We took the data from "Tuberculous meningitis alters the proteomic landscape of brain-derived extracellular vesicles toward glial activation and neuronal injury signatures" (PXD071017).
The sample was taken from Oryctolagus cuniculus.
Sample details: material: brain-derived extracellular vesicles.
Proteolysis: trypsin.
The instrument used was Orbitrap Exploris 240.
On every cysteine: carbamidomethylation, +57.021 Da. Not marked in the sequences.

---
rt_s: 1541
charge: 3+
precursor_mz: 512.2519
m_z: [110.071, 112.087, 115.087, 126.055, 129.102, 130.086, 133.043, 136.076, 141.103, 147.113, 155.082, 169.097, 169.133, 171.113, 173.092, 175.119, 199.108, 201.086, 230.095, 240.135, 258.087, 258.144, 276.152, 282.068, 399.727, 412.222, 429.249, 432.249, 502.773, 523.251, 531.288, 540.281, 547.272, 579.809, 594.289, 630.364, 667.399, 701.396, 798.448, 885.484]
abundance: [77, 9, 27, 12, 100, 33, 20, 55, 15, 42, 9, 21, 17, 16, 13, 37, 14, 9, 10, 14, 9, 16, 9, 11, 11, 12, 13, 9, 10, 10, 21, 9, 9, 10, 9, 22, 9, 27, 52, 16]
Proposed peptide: TPCPGHSPAVEQVR
Estimated confidence: 0.99
Close rivals: none close
PTMs: only the fixed ones | Formula: C64H103N21O21S | Calculated mass: 1533.7358 Da | Mass error: -1.3 ppm | Cleavages seen: 8 of 13 | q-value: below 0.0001 | Protein match: Elongator complex protein 5 (ELP5, G1SS64) | Location: 148-161
Peak annotations: imm H at 110.071 | y7 at 798.448 | y1 at 175.119 | y6 at 701.396 | y5 at 630.364 | y4 at 531.288 | imm C(cam) at 133.043 | y8 at 885.484 | a2 at 171.113 | b2 at 199.108 | y7++ at 399.727 | y11-H2O++ at 579.809 | y9-H2O++ at 502.773 | y10++ at 540.281 | imm R-NH3 at 112.087